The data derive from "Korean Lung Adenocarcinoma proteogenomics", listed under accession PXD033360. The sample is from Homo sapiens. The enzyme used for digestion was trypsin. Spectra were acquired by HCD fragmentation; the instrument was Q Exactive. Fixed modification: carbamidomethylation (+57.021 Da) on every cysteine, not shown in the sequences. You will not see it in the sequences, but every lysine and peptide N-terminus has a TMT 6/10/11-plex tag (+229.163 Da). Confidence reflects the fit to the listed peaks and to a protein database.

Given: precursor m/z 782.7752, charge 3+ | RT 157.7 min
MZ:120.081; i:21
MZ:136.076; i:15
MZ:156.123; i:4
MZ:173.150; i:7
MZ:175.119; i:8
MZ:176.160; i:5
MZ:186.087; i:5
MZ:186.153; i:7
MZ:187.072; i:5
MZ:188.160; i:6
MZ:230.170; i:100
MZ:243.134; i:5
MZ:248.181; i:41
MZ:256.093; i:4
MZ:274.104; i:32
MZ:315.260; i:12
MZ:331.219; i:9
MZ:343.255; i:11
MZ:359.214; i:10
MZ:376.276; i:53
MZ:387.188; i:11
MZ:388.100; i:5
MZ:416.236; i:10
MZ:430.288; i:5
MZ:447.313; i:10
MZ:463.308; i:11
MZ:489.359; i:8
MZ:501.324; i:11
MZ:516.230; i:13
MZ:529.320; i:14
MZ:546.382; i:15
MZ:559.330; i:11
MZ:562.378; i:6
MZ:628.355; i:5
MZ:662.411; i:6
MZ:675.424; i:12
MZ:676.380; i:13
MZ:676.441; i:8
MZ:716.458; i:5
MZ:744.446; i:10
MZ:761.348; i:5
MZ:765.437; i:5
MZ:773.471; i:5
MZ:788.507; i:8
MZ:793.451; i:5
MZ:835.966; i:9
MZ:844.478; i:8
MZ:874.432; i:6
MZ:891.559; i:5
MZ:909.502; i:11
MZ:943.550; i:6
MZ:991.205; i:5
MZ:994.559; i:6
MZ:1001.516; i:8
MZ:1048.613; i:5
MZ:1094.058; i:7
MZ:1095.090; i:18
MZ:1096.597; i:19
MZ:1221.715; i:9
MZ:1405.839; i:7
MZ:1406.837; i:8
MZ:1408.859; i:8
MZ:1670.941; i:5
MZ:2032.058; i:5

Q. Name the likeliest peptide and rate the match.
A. EGIFPAVFVRPCPAEAK 0.99

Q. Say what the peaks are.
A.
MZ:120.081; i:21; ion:imm(F)
MZ:136.076; i:15; ion:unknown
MZ:156.123; i:4; ion:unknown
MZ:173.150; i:7; ion:unknown
MZ:175.119; i:8; ion:unknown
MZ:176.160; i:5; ion:unknown
MZ:186.087; i:5; ion:unknown
MZ:186.153; i:7; ion:unknown
MZ:187.072; i:5; ion:unknown
MZ:188.160; i:6; ion:unknown
MZ:230.170; i:100; ion:intact tag
MZ:243.134; i:5; ion:unknown
MZ:248.181; i:41; ion:unknown
MZ:256.093; i:4; ion:unknown
MZ:274.104; i:32; ion:unknown
MZ:315.260; i:12; ion:unknown
MZ:331.219; i:9; ion:a1
MZ:343.255; i:11; ion:unknown
MZ:359.214; i:10; ion:b1
MZ:376.276; i:53; ion:y1
MZ:387.188; i:11; ion:unknown
MZ:388.100; i:5; ion:unknown
MZ:416.236; i:10; ion:b2
MZ:430.288; i:5; ion:y2-NH3
MZ:447.313; i:10; ion:y2
MZ:463.308; i:11; ion:unknown
MZ:489.359; i:8; ion:unknown
MZ:501.324; i:11; ion:a3
MZ:516.230; i:13; ion:unknown
MZ:529.320; i:14; ion:b3
MZ:546.382; i:15; ion:unknown
MZ:559.330; i:11; ion:y3-NH3
MZ:562.378; i:6; ion:unknown
MZ:628.355; i:5; ion:unknown
MZ:662.411; i:6; ion:unknown
MZ:675.424; i:12; ion:unknown
MZ:676.380; i:13; ion:unknown
MZ:676.441; i:8; ion:unknown
MZ:716.458; i:5; ion:unknown
MZ:744.446; i:10; ion:y5
MZ:761.348; i:5; ion:unknown
MZ:765.437; i:5; ion:unknown
MZ:773.471; i:5; ion:unknown
MZ:788.507; i:8; ion:unknown
MZ:793.451; i:5; ion:unknown
MZ:835.966; i:9; ion:y13^2+
MZ:844.478; i:8; ion:b6
MZ:874.432; i:6; ion:unknown
MZ:891.559; i:5; ion:unknown
MZ:909.502; i:11; ion:y14^2+
MZ:943.550; i:6; ion:b7
MZ:991.205; i:5; ion:unknown
MZ:994.559; i:6; ion:y16^2+
MZ:1001.516; i:8; ion:unknown
MZ:1048.613; i:5; ion:unknown
MZ:1094.058; i:7; ion:unknown
MZ:1095.090; i:18; ion:unknown
MZ:1096.597; i:19; ion:unknown
MZ:1221.715; i:9; ion:unknown
MZ:1405.839; i:7; ion:unknown
MZ:1406.837; i:8; ion:unknown
MZ:1408.859; i:8; ion:unknown
MZ:1670.941; i:5; ion:y13
MZ:2032.058; i:5; ion:unknown

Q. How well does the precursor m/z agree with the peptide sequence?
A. Taking 782.7730 as the calculated m/z, the error equals +2.8 ppm.

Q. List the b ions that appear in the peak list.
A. b1, b2, b3, b6 and b7.